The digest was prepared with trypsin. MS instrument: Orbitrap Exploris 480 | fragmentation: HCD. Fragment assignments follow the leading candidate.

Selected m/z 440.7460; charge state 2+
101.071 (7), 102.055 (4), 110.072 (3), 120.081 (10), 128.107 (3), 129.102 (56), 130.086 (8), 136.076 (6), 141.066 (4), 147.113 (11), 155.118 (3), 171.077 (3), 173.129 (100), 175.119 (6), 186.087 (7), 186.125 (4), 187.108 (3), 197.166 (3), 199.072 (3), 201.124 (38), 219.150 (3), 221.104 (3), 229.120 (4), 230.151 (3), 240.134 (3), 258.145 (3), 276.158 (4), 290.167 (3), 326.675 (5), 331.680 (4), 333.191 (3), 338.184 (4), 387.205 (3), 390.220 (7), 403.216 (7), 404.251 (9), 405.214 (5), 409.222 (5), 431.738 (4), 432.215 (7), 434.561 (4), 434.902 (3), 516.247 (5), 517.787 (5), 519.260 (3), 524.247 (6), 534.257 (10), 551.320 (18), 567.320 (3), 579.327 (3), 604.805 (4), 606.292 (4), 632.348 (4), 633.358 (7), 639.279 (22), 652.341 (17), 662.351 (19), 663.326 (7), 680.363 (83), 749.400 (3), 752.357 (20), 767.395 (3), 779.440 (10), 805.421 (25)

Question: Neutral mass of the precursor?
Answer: 879.477 Da, calculated as (m/z − 1.00728) × 2.

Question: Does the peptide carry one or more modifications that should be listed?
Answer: No modification to report.

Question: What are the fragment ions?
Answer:
| m/z | ion |
|---|---|
| 147.113 | y1 +K |
| 276.158 | y2 +E |
| 404.251 | y3 +K |
| 551.320 | y4 +F |
| 680.363 | y5 +E |
| 390.220 | y6 2+ +V |
| 201.124 | b2 +TV |
| 129.102 | y1-H2O |
| 130.086 | y1-NH3 |
| 258.145 | y2-H2O |
| 662.351 | y5-H2O |
| 331.680 | y5-H2O 2+ |
| 173.129 | a2 |
| 431.738 | prec-H2O 2+ |
| 229.120 | internal VE |
| 387.205 | internal EFK-H2O |
| 405.214 | internal EFK |
| 534.257 | internal EFKE |
| 102.055 | imm E |
| 120.081 | imm F |

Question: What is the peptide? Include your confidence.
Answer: TVEFKEK (prob. 0.90)

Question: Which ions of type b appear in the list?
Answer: b2.

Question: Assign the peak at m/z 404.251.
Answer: The ion observed at m/z 404.251 is y3. It represents the last 3 residues (KEK), charge 1+.